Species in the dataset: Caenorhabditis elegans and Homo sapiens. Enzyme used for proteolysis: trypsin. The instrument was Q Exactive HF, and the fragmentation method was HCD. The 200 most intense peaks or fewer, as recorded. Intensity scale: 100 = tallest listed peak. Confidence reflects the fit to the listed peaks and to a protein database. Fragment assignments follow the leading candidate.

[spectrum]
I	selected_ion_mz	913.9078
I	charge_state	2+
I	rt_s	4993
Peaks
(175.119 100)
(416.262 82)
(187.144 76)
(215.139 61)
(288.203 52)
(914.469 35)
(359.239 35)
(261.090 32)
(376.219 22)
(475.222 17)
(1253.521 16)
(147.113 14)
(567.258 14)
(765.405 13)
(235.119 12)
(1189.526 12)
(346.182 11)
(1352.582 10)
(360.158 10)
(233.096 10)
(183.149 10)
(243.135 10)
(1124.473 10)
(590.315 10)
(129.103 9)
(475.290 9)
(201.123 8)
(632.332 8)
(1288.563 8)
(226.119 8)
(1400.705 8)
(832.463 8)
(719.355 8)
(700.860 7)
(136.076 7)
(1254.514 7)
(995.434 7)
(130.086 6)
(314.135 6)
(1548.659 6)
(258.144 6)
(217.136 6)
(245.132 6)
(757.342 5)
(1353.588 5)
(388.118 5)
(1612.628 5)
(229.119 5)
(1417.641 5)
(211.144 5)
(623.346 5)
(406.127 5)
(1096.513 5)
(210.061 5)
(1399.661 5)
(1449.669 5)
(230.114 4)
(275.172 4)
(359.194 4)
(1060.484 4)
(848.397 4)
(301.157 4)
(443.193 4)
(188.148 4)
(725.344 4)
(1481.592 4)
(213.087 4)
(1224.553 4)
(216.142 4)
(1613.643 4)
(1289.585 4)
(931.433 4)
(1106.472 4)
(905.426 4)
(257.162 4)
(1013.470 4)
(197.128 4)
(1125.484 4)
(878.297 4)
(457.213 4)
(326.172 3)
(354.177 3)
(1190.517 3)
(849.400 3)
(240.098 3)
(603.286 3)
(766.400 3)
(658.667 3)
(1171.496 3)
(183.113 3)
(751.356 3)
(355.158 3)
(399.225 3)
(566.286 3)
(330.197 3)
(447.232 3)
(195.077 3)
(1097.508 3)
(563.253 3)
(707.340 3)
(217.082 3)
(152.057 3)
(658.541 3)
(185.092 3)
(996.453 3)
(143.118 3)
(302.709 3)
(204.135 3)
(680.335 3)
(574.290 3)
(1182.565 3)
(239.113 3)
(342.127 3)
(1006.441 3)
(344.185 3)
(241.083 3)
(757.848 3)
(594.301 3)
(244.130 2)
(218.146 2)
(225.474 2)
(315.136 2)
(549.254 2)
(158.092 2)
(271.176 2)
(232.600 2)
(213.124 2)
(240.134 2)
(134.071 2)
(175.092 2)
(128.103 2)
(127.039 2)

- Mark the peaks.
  {"147.113": "y1 +K", "275.172": "y2 +Q", "376.219": "y3 +T", "475.290": "y4 +V", "590.315": "y5 +D", "719.355": "y6 +E", "848.397": "y7 +E", "995.434": "y8 +M[Oxidation]", "1124.473": "y9 +E", "1253.521": "y10 +E", "1352.582": "y11 +V", "215.139": "b2 +TI", "346.182": "b3 +M", "475.222": "b4 +E", "574.290": "b5 +V", "129.103": "y1-18", "130.086": "y1-17", "257.162": "y2-18", "258.144": "y2-17", "359.194": "y3-17", "931.433": "y8-64", "1060.484": "y9-64", "1106.472": "y9-18", "1189.526": "y10-64", "1417.641": "y12-64", "197.128": "b2-18", "457.213": "b4-18", "187.144": "a2", "360.158": "int MEV", "388.118": "int EEM[Oxidation]-18", "406.127": "int EEM[Oxidation]", "188.148": "a2 iso1", "216.142": "b2 iso1", "849.400": "y7 iso1", "1125.484": "y9 iso1", "1254.514": "y10 iso1", "1353.588": "y11 iso1"}

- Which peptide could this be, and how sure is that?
  TIMEVEEM[Oxidation]EEDVTQK (confidence 99%)

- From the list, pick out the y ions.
  y1, y2, y3, y4, y5, y6, y7, y8, y9, y10 and y11.

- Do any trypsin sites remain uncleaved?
  Missed cleavages: none.

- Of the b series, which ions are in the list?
  b2, b3, b4 and b5.